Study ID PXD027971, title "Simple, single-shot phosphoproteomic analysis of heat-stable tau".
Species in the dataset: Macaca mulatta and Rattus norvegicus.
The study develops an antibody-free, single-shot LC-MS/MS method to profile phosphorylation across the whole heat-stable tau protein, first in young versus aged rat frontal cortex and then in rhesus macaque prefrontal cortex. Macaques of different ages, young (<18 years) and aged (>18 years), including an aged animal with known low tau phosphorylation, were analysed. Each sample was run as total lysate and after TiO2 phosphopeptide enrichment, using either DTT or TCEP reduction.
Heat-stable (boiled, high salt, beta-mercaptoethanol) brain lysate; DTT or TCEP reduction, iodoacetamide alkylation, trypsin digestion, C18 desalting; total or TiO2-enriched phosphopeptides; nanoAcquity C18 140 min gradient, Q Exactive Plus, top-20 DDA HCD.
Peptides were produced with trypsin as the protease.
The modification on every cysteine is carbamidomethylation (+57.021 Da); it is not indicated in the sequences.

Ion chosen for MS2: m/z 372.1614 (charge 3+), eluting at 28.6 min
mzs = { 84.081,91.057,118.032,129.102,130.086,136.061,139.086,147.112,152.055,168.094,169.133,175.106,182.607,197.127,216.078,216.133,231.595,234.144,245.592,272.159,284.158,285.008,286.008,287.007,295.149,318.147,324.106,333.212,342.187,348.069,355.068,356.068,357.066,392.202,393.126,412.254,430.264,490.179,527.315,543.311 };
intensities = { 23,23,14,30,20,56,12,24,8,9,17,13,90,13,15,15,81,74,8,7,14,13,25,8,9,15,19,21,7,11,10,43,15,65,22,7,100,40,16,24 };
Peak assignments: 84.081 imm. K-NH3, 129.102 y1-H2O+, 130.086 y1-NH3+, 147.112 y1+, 216.133 y2-H2O+, 234.144 y2+, 245.592 b4-H3PO4++, 284.158 int(PVS), 324.106 b2+, 333.212 y3+, 393.126 b3-H3PO4+, 412.254 y4-H2O+, 430.264 y4+, 490.179 b4-H3PO4+, 527.315 y5+
Possible identities:
  S(+79.97)RS(+79.97)PPPVSK	99%
Modifications: phosphorylation on S1 and phosphorylation on S3
Intensity explained: 42%
Cleavages seen: 6 of 8
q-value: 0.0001
Residues whose order the peaks leave open: S1-R2, S3-P4